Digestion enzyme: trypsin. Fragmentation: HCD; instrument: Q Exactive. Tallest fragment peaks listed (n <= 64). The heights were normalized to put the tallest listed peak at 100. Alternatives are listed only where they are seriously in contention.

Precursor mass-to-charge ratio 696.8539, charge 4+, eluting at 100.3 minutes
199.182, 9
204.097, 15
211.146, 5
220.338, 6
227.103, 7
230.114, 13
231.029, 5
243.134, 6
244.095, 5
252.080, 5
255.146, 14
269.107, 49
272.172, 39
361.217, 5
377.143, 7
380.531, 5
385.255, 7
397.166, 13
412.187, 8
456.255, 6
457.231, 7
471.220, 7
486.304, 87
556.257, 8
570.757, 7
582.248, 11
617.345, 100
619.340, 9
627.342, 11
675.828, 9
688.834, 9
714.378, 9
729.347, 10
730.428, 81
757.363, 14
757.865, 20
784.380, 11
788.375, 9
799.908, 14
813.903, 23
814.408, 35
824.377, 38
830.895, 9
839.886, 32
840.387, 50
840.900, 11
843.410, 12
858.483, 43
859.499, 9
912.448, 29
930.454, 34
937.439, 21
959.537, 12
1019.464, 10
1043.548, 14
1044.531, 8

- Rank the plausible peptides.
  MHQGQLEIDKSPEGQFTQLMTLPR (very high)

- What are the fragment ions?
    272.172 y2 +PR
  385.255 y3 +L
  486.304 y4 +T
  617.345 y5 +M
  730.428 y6 +L
  858.483 y7 +Q
  959.537 y8 +T
  269.107 b2 +MH
  397.166 b3 +Q
  582.248 b5 +GQ
  824.377 b7 +LE
  839.886 b15(2+)
  255.146 y2-17
  830.895 b15-18(2+)
  1019.464 b18-17(2+)
  211.146 internal-LP
  227.103 internal-PE
  230.114 internal-TQ
  243.134 internal-LE
  840.387 b15(2+) 13C